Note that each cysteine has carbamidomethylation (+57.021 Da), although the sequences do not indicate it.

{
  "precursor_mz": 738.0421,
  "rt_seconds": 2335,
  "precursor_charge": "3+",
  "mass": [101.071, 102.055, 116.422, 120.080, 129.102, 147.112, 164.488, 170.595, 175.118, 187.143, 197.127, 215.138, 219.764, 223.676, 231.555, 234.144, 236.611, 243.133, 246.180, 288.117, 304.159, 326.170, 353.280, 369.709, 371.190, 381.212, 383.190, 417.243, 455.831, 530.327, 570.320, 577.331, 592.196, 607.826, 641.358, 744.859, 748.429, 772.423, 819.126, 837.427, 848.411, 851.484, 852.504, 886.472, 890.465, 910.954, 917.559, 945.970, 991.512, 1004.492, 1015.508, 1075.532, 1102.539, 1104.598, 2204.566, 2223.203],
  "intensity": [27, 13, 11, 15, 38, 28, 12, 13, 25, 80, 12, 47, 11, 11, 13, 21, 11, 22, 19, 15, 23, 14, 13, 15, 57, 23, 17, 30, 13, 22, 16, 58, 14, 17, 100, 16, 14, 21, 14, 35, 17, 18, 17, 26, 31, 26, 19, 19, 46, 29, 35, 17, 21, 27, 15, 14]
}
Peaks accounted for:
- y1, 175.118
- y2, 304.159
- y3, 417.243
- y4, 530.327
- y6, 772.423
- y7, 886.472
- y8, 1015.508
- y9, 1102.539
- b6, 570.320
- b7, 641.358
- b8++, 369.709
- b9, 851.484
- y16-H2O++, 848.411
- b19-H2O++, 945.970
- internal-LEGA, 371.190
- internal-PLGD, 383.190
- immonium Q, 101.071
- immonium E, 102.055
ID: KLEGAAAPLGDSSENNQLLER, near certain
Mods: none | Monoisotopic mass: 2211.1131 Da | Precursor mass error: -3.9 ppm | Protein match: Dynamin-related protein DNM1-like (LOC116298052, A0A6P8I472)

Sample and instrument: Organism of origin: Actinia fragacea. Sample details: extract: SDT buffer protein extract, trypsin digest. Enzyme: trypsin. Note that the instrument was Q Exactive HF.